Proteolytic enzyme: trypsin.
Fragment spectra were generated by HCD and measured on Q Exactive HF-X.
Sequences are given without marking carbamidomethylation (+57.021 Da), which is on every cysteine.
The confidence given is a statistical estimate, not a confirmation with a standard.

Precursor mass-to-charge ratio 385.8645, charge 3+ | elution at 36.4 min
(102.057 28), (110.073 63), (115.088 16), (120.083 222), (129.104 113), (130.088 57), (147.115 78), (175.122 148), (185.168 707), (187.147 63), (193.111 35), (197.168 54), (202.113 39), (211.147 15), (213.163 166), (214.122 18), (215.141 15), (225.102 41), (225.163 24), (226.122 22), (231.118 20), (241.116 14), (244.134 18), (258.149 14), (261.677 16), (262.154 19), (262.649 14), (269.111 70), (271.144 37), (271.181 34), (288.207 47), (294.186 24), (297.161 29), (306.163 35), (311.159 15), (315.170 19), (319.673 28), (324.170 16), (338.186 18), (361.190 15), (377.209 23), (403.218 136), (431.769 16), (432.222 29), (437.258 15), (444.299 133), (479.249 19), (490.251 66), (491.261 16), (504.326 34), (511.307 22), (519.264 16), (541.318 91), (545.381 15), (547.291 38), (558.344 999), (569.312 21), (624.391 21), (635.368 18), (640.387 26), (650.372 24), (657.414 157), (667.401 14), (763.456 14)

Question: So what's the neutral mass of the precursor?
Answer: Evaluating 3 × (m/z − 1.00728) gives 1154.572 Da.

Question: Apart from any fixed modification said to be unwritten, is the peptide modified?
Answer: No, nothing to report.

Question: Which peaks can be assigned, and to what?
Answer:
120.083  imm(F)
175.122  y(1)
403.218  y(3)
490.251  y(4)
202.113  y(3)²⁺
306.163  y(2)
102.057  imm(E)
519.264  b(4)

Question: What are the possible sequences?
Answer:
1) FKNEFSPMR, probability 99%

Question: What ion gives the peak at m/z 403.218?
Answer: The peak at m/z 403.218 comes from y(3), that is, the last 3 residues (PMR), charge 1+.